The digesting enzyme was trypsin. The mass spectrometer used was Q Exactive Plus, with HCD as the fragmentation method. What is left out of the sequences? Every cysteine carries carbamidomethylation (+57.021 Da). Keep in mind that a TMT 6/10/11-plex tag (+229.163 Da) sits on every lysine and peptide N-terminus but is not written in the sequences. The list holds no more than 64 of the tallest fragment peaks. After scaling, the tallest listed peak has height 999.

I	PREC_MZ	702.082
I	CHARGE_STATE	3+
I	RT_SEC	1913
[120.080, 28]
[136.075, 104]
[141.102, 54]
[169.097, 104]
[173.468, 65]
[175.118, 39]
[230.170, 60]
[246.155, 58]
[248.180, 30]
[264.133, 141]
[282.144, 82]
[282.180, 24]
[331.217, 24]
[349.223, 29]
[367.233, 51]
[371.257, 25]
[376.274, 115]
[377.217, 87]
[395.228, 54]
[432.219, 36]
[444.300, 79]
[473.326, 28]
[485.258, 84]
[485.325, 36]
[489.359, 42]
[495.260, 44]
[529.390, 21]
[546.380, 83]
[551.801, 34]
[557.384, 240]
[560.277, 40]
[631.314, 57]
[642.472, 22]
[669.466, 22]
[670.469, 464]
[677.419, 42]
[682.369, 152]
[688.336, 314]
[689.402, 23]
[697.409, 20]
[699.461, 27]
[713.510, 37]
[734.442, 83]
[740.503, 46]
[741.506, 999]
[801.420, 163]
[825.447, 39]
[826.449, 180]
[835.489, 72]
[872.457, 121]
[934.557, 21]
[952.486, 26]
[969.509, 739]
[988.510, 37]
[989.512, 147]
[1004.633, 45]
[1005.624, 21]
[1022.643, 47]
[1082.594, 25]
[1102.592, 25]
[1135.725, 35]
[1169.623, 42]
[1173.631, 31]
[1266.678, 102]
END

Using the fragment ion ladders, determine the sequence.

The precursor at m/z 702.082, charge 3+, has a neutral mass of 2103.224 Da.

Beginning at water plus a proton (19.018), read the y ions from the C-terminus:
y1 175.118: +156.100 = R
y2 246.155: +71.037 = A
y(n) 432.219: +186.064 = a mass that would fit W, or A + D, or E + G
y(n) 560.277: +128.058 = Q
y(n) 631.314: +71.037 = A
y(n) 688.336: +57.022 = G
y(n) 801.420: +113.084 = L/I
y(n) 872.457: +71.037 = A
y(n) 969.509: +97.052 = P
y(n) 1082.594: +113.085 = L/I
y(n) 1169.623: +87.029 = S
y(n) 1266.678: +97.055 = P
Last y -> MH+ (whole peptide): 837.55 = unidentified residues

Start at 1.007 (a proton) and follow the b series from the N-terminus:
b1 331.217: +330.210 = T with the terminal +229.16
b2 444.300: +113.083 = L/I
b3 557.384: +113.084 = L/I
b4 670.469: +113.085 = L/I
b5 741.506: +71.037 = A
b(n) 1022.643: +281.137 = unidentified residues
b(n) 1135.725: +113.082 = L/I

Between the cleavages of b 741.506 and y 1266.678, by the precursor mass: 97.05 = P

So far the sequence reads TLLLAPPSLPALGAQ[186.064 Da]AR, with masses in place of the unread parts. Any L could be I.

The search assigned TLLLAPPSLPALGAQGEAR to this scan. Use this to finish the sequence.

GE weighs 186.064, for the gap of 186.064.
Total: 2103.225 Da calculated, 2103.224 Da from the precursor.

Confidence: firm
What each peak is: b5 (741.506), y10 (969.509), b4 (670.469), y7 (688.336), b3 (557.384), y8 (801.420), y14++ (682.369), internal PPS-H2O (264.133), y9 (872.457), internal AP (169.097), y13 (1266.678), y10++ (485.258), internal PPS (282.144), b2 (444.300), tag ion (230.170), y2 (246.155), y6 (631.314), internal PPSL (395.228), internal AP-CO (141.102), b8 (1022.643), b8-H2O (1004.633), y12 (1169.623), y5 (560.277), y1 (175.118), a5 (713.510), y4 (432.219), b9 (1135.725), y10-NH3 (952.486), y11 (1082.594), b1 (331.217), internal LAP (282.180), a4 (642.472), a3 (529.390)
Likely also present: IAAPDEYLAVTGMGIK (3+), giving y1 (376.274), b3 (485.325), y2 (489.359), y3 (546.380), y4 (677.419), b5 (697.409), y5 (734.442), b6 (826.449), y6 (835.489), y7 (934.557), b7 (989.512), b8 (1102.592), b9 (1173.631)